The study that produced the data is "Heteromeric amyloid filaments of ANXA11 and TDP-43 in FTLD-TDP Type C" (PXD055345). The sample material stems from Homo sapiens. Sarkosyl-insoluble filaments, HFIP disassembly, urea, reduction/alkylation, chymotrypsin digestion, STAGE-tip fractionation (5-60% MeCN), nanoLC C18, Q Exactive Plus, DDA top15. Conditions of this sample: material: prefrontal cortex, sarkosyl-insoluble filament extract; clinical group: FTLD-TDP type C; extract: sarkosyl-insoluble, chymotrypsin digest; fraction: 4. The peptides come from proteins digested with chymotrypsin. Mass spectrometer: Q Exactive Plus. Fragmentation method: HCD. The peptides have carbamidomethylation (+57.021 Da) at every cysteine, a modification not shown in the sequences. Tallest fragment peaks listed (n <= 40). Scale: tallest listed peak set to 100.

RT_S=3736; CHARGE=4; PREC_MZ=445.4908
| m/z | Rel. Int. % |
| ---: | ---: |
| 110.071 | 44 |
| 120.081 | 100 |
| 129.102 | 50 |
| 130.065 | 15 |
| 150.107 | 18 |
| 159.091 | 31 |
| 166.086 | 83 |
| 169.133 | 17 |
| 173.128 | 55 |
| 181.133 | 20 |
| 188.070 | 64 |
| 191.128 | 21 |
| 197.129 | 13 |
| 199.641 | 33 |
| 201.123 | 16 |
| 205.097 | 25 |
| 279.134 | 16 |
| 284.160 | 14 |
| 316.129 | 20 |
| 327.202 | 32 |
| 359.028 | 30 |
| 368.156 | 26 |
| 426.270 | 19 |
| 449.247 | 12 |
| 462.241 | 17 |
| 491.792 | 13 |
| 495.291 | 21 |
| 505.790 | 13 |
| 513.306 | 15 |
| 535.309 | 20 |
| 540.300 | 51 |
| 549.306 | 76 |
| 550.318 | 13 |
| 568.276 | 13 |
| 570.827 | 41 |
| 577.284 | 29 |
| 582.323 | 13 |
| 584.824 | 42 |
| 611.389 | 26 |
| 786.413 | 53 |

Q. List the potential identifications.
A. KTPVSITEHPKINEW 99%

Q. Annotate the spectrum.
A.
* 110.071 = Imm-H
* 159.091 = Imm-W
* 205.097 = y1
* 284.160 = internal-PVS
* 316.129 = y2-H2O
* 327.202 = b3
* 368.156 = internal-TEH
* 426.270 = b4
* 462.241 = y7^2
* 495.291 = b5-H2O
* 513.306 = b5
* 568.276 = y9-H2O^2
* 577.284 = y9^2
* 582.323 = internal-PKINE
* 786.413 = y6

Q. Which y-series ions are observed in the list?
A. y1, y6, y7 and y9.